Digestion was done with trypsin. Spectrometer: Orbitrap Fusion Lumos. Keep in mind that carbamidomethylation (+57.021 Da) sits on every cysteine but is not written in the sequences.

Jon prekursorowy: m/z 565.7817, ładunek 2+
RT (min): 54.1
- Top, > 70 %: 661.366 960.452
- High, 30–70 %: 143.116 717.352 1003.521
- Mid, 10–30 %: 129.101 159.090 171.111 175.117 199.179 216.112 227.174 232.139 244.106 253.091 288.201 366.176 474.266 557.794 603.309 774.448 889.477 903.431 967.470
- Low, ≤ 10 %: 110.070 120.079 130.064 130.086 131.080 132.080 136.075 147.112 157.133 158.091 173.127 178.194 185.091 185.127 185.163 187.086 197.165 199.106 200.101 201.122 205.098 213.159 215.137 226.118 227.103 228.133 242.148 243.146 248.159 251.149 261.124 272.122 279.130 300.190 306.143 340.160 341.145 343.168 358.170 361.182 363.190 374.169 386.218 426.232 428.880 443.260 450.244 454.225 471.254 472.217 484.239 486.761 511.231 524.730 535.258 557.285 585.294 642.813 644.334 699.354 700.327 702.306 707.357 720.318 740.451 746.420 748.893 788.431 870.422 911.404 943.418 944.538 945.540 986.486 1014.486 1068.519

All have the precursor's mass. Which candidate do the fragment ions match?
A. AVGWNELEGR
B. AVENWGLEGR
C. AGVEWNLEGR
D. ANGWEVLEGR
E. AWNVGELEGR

Answer: A, AVGWNELEGR. Totals of matched b and y ions: 10 for A, 6 for B, 6 for C, 4 for D and 5 for E.

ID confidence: almost certain
Peak assignments:
175.117 → y1
232.139 → y2
361.182 → y3
474.266 → y4
603.309 → y5
717.352 → y6
903.431 → y7
960.452 → y8
171.111 → b2
228.133 → b3
158.091 → y1-17
343.168 → y3-18
585.294 → y5-18
700.327 → y6-17
943.418 → y8-17
472.217 → y8-17^2+
511.231 → b5-17
143.116 → a2
159.090 → W immonium